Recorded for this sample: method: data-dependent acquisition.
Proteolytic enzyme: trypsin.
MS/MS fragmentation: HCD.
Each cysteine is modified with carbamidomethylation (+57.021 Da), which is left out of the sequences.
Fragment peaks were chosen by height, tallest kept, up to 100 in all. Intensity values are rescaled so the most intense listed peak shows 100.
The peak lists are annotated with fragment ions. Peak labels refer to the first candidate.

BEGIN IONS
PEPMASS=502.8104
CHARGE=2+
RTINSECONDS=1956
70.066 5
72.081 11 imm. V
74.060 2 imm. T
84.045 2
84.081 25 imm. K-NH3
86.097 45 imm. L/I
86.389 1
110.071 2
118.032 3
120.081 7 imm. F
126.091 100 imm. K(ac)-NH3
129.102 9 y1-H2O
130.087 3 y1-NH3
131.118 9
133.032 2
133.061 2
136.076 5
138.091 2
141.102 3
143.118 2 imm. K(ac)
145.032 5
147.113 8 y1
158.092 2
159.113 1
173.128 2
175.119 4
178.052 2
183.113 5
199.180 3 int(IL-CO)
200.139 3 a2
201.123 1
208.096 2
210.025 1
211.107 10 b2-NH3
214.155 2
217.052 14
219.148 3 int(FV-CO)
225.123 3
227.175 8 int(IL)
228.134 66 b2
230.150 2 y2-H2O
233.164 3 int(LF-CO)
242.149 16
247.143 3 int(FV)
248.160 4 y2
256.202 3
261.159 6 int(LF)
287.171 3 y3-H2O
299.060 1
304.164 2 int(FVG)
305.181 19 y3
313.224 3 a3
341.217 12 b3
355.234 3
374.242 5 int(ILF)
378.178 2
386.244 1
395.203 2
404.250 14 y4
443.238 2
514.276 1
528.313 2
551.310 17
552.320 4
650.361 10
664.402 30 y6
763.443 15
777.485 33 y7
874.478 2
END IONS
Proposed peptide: GK[Acetyl]ILFVGTK, highly likely
PTMs: acetylation on K2 | Monoisotopic mass: 1003.6066 Da | Backbone bonds with an ion: 6 of 8 | Order taken from the database: G1-K2, L4-F5